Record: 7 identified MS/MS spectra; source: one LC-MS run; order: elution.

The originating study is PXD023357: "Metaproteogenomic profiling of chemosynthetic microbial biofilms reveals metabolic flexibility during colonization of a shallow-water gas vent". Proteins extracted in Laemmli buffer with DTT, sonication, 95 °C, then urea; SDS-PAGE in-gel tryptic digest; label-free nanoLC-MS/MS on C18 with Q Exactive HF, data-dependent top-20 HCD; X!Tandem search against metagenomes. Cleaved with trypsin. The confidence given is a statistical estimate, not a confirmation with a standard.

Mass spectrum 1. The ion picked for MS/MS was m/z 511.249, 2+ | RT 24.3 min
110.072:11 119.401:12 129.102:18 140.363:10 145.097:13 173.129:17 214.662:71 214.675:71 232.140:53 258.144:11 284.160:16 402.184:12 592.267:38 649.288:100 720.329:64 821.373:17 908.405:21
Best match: LSTAGGTSDGR (confidence 99%)
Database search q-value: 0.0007
Observed mass: 1020.483 Da
What each peak is:
ion	m/z
a2	173.129
y2	232.140
b3-H2O	284.160
y9-H2O++	402.184
y6	592.267
y7	649.288
y8	720.329
y9	821.373
y10	908.405

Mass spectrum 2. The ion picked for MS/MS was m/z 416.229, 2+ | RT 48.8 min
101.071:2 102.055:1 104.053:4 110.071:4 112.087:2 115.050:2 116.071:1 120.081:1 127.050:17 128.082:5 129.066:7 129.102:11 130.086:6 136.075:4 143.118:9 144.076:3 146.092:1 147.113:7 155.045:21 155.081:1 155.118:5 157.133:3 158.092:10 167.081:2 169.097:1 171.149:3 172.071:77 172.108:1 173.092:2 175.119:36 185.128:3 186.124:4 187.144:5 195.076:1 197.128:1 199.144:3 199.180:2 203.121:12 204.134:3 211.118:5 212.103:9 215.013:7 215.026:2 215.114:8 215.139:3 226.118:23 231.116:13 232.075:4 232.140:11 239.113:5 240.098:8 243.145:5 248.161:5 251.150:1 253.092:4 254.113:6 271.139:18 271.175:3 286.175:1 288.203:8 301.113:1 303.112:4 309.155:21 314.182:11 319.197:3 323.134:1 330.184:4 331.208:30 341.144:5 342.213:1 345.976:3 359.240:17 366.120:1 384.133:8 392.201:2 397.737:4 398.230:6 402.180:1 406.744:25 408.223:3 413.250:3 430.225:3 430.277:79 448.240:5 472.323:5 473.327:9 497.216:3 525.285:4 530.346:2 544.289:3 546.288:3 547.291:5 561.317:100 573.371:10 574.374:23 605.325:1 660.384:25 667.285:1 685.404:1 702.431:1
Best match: GNVMVVGR (confidence 99%)
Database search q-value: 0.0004
Observed mass: 830.443 Da
What each peak is:
ion	m/z
Imm-M	104.053
Imm-R-NH3	112.087
a2	144.076
b2-NH3	155.045
y1-NH3	158.092
int(VV-CO)	171.149
b2	172.071
y1	175.119
int(VV)	199.144
int(VM-CO)	203.121
y2-NH3	215.114
int(VM)	231.116
y2	232.140
a3	243.145
b3-NH3	254.113
b3	271.139
y3-NH3	314.182
int(VMV)	330.184
y3	331.208
b4	402.180
y4-NH3	413.250
y4	430.277
y5-NH3	544.289
y5	561.317
y6	660.384

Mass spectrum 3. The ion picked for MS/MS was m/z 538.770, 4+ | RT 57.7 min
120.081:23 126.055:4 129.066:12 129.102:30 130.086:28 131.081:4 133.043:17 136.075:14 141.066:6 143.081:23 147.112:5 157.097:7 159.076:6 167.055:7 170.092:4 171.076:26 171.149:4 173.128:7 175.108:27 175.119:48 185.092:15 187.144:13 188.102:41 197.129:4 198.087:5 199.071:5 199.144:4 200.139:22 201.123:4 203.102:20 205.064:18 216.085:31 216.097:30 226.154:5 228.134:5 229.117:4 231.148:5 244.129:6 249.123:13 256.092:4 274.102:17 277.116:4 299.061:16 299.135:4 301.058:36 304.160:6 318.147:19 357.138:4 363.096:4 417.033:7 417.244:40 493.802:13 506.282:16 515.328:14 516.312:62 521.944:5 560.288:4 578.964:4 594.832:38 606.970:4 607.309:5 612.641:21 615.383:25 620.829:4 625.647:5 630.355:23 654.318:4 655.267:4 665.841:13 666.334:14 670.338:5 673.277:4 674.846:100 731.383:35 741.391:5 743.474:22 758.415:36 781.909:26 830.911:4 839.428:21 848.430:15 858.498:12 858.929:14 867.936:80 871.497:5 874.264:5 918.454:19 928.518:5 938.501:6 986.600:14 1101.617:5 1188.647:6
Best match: NTTTGDTLC[+57.0215]SDKDKVVLER (confidence 99%)
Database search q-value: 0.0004
Observed mass: 2151.051 Da
What each peak is:
ion	m/z
int(TG-CO)	131.081
Imm-C(cam)	133.043
int(TG-H2O)	141.066
int(TG)	159.076
int(VV-CO)	171.149
int(TT-CO)	175.108
y1	175.119
int(TT-H2O)	185.092
a2	188.102
b2-H2O	198.087
b2-NH3	199.071
int(VV)	199.144
int(TT)	203.102
b2	216.097
int(DK)	244.129
int(TGD-H2O)	256.092
int(TGD)	274.102
b3-H2O	299.135
y2	304.160
int(C[+57.0215]SD)	363.096
y3	417.244
y8++	493.802
y4	516.312
y15+++	578.964
y10++	594.832
y16+++	612.641
y5	615.383
y11-H2O++	665.841
y11-NH3++	666.334
b7-H2O	673.277
y11++	674.846
y12++	731.383
y6	743.474
y13++	781.909
y14-NH3++	830.911
y14++	839.428
y7	858.498
y15-H2O++	858.929
y15++	867.936
y16++	918.454
y8	986.600
y9	1101.617
y10	1188.647

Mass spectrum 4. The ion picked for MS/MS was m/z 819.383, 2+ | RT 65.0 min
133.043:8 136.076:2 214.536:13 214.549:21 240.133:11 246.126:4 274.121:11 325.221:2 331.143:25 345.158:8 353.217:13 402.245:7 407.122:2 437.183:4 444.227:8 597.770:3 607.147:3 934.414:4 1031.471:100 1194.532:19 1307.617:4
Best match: VAC[+57.0215]LYPDGGTSDVQR (confidence 90%)
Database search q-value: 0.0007
Observed mass: 1636.751 Da
What each peak is:
ion	m/z
Imm-C(cam)	133.043
Imm-Y	136.076
int(C[+57.0215]L-CO)	246.126
int(C[+57.0215]L)	274.121
b3	331.143
int(AC[+57.0215]L)	345.158
y3	402.245
int(C[+57.0215]LY)	437.183
b4	444.227
y11++	597.770
y9	934.414
y10	1031.471
y11	1194.532
y12	1307.617

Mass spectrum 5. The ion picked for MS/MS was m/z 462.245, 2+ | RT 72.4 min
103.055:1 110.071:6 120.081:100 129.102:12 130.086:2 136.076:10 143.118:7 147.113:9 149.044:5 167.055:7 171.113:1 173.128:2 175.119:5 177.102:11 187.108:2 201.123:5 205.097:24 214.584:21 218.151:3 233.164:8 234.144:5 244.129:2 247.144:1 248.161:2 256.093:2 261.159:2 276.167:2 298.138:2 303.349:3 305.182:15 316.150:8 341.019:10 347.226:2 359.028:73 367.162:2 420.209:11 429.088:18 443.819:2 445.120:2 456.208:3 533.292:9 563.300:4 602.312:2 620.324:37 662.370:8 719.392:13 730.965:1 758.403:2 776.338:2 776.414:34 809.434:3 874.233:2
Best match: FGVSLDSAK (confidence 99%)
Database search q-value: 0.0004
Observed mass: 922.475 Da
What each peak is:
ion	m/z
Imm-F	120.081
y1-H2O	129.102
y1-NH3	130.086
y1	147.113
a2	177.102
int(VS)	187.108
y2-NH3	201.123
b2	205.097
y2	218.151
int(GVS)	244.129
a3	276.167
int(SLD-H2O)	298.138
y3	305.182
int(SLD)	316.150
y4	420.209
y5	533.292
y6-H2O	602.312
y6	620.324
y7	719.392
y8-H2O	758.403
y8	776.414

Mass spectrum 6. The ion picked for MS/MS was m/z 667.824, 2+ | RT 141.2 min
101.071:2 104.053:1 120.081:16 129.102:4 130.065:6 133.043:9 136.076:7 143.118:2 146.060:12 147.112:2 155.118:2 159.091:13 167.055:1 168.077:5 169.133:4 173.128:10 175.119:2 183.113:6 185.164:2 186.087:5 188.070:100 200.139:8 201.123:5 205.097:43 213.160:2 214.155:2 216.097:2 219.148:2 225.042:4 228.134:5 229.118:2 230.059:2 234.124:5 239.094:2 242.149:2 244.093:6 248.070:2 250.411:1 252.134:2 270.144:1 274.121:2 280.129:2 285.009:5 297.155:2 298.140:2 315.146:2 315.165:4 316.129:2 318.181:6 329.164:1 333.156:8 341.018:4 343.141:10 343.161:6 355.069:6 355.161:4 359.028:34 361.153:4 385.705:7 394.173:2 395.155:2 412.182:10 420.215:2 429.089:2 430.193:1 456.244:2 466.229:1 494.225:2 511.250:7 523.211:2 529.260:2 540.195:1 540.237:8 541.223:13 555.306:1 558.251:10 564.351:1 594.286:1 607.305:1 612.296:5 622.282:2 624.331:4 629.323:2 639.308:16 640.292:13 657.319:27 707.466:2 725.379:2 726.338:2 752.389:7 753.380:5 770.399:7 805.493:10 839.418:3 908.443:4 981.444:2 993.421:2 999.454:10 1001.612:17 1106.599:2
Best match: QSVGGEVLC[+57.0215]SIW (confidence 99%)
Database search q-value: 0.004
Observed mass: 1333.633 Da
What each peak is:
ion	m/z
a1	101.071
Imm-C(cam)	133.043
Imm-W	159.091
y1	205.097
b2	216.097
int(GGE)	244.093
b3-H2O	297.155
b3-NH3	298.140
b3	315.165
y2	318.181
int(LC[+57.0215]S-H2O)	343.141
int(VGGE)	343.161
b4-NH3	355.161
int(LC[+57.0215]S)	361.153
b5-NH3	412.182
b6-H2O	540.237
b6-NH3	541.223
b6	558.251
a7	629.323
b7-H2O	639.308
b7-NH3	640.292
b7	657.319
b8-H2O	752.389
b8-NH3	753.380
b8	770.399
b10-H2O	999.454

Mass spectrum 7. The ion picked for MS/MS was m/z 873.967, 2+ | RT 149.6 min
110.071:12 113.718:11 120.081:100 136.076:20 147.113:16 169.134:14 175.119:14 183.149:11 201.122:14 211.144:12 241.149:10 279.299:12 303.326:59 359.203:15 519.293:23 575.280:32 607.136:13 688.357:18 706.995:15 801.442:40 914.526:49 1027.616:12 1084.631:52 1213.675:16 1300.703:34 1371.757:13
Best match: LDFASEGLLLLTDSPR (confidence 99%)
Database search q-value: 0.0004
Observed mass: 1745.919 Da
What each peak is:
ion	m/z
Imm-F	120.081
y1	175.119
a2	201.122
y3	359.203
y5	575.280
y6	688.357
y7	801.442
y8	914.526
y9	1027.616
y10	1084.631
y11	1213.675
y12	1300.703
y13	1371.757